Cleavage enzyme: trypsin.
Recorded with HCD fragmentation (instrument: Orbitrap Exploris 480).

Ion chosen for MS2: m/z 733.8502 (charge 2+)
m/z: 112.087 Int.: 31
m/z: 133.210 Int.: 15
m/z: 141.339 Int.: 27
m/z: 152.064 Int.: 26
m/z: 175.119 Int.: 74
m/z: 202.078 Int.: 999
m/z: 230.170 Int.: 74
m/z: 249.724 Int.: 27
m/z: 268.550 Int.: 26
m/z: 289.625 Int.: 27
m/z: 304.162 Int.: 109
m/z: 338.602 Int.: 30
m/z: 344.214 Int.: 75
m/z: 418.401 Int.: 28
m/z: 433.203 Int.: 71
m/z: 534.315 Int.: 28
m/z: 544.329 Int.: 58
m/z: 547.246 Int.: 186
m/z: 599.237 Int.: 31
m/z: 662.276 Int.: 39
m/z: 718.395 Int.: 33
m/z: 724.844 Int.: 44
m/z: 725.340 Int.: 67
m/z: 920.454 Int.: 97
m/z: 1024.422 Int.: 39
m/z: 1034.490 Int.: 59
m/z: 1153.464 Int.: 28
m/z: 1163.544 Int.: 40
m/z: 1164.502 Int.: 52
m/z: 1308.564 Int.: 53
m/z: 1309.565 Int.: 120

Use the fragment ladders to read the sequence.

The precursor sits at m/z 733.8502 with charge 2+, so the neutral mass is 1465.686 Da.

Start at 19.018 (water plus a proton) and follow the y series from the C-terminus:
y1 175.119: +156.101 = R
y2 304.162: +129.043 = E
y3 433.203: +129.041 = E
y4 547.246: +114.043 = N
y5 662.276: +115.030 = maybe D
y(n) 1024.422: +362.146 = a gap, left open
MH+ exceeds the last y ion by 442.27, corresponding to possibly G + R, or N + V, after taking off the terminal +229.16 (order not shown)

Here is the b series, read from the N-terminus and starting from a proton (1.007):
b1 344.214: +343.207 = N with the terminal +229.16
b3 544.329: +200.115 = possibly L/I + S, or T + V (order not shown)
b5 718.395: +174.066 = maybe S + S
b7 920.454: +202.059 = possibly A + M, or D + S (order not shown)
b8 1034.490: +114.036 = N
b9 1163.544: +129.054 = E
Gap between the last b ion and the whole peptide (MH+, less water): 285.14 = possibly E + R, or V + W (order not shown)

From b 344.214, y 1024.422 and the neutral mass: 99.06 = V
From b 544.329, y 1024.422 and the neutral mass: 101.05 = T
From b 718.395, y 662.276 and the neutral mass: 87.03 = S

What the steps support is (+229.16)-NVT{174.066}S{115.030}NEER; they leave the rest open.

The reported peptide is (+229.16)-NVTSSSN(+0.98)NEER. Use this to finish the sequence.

Gap 174.066 -> SS (174.064)
Gap 115.030 -> N(+0.98) (115.027)
The peptide's calculated mass is 1465.685 Da.

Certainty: very high, 99%
Peaks accounted for: y4+ 547.246 | y2+ 304.162 | b7+ 920.454 | b1+ 344.214 | y1+ 175.119 | tag ion 230.170 | y3+ 433.203 | p-NH3++ 725.340 | b8+ 1034.490 | b3+ 544.329 | p-H2O++ 724.844 | b9+ 1163.544 | y9+ 1024.422 | y5+ 662.276 | b5+ 718.395 | Imm-R-NH3 112.087